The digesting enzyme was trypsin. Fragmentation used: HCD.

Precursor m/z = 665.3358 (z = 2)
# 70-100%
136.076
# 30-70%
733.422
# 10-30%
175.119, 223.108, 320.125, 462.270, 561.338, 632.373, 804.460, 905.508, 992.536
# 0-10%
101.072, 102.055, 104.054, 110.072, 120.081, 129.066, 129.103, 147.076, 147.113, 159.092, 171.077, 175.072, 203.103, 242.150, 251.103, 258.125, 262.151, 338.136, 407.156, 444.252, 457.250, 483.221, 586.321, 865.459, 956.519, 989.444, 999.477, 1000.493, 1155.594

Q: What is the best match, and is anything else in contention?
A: SSYSTATAVSISR
Posterior probability: 99%

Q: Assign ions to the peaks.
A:
136.076,imm. Y
147.076,a2
175.072,b2
175.119,y1
223.108,int SY-CO
251.103,int SY
262.151,y2
320.125,b3-H2O
338.136,b3
407.156,b4-H2O
462.270,y4
561.338,y5
632.373,y6
733.422,y7
804.460,y8
905.508,y9
992.536,y10
1155.594,y11

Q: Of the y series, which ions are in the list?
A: y1, y2, y4, y5, y6, y7, y8, y9, y10 and y11.

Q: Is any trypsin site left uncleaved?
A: Count: 0.

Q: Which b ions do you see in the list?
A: b2 and b3.

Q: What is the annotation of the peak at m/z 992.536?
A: m/z 992.536 is identified as y10, representing the last 10 residues (STATAVSISR), charge 1+.